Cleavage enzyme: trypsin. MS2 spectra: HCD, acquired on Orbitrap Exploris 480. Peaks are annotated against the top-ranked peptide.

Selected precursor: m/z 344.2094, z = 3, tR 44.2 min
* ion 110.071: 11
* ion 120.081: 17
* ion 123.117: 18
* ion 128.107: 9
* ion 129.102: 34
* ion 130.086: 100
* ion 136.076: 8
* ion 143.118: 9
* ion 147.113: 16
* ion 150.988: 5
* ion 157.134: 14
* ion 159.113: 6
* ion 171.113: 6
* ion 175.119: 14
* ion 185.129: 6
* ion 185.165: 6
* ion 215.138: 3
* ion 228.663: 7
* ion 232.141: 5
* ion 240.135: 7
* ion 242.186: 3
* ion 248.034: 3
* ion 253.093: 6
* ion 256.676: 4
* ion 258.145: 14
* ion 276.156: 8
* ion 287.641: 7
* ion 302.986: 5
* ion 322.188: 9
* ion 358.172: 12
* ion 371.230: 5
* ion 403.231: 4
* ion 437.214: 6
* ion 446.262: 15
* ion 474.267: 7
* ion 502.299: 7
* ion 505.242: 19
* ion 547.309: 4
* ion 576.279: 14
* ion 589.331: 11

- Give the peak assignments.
  147.113 y(1), 276.156 y(2), 446.262 y(4), 547.309 y(5), 242.186 b(2), 371.230 b(3), 129.102 y(1)-H2O, 130.086 y(1)-NH3, 258.145 y(2)-H2O, 322.188 y(6)-NH3^2

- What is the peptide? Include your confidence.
  IKEITGLEK - 99%

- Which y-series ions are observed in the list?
  y1, y2, y4 and y5.

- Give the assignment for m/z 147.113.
  That's y(1) at m/z 147.113, in other words the last residue (K), charge 1+.